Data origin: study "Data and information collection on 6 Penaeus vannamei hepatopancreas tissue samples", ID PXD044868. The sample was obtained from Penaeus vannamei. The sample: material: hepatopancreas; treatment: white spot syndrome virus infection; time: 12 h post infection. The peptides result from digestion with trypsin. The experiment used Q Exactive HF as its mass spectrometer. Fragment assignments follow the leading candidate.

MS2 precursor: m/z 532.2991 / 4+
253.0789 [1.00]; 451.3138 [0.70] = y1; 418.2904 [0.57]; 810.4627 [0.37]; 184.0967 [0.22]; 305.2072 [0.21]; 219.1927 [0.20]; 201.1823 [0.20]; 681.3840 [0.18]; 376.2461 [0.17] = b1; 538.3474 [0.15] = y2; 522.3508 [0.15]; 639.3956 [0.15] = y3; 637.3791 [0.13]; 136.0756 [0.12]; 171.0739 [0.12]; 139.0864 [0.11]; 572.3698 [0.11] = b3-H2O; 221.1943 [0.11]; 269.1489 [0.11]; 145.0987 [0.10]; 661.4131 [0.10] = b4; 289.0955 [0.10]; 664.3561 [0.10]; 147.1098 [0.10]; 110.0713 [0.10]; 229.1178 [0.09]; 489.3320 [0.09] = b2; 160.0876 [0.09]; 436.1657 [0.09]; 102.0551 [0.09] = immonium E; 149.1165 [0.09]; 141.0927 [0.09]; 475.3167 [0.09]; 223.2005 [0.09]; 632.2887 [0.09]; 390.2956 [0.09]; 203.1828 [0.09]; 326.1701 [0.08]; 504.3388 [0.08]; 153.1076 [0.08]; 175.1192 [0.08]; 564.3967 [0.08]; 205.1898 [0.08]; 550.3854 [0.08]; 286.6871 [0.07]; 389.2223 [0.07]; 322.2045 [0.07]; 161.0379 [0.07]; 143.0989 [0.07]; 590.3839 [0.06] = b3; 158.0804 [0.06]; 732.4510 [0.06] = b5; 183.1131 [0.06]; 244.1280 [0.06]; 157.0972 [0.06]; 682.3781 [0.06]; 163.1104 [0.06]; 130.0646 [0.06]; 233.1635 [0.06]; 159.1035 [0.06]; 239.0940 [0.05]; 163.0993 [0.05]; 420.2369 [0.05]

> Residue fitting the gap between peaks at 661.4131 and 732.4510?
Gap: 71.0379 | Match: alanine (A) | Residue mass: 71.0371

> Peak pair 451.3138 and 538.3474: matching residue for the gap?
The gap is 87.0336, which matches serine (S), residue mass 87.0320.

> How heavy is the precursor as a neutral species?
2125.167 Da, calculated as (m/z − 1.00728) × 4.

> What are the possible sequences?
(+304.21)-ALTAAEGQVNDLTSK(+304.21), almost certain

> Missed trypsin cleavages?
The peptide contains none.

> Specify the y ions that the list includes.
y1, y2 and y3.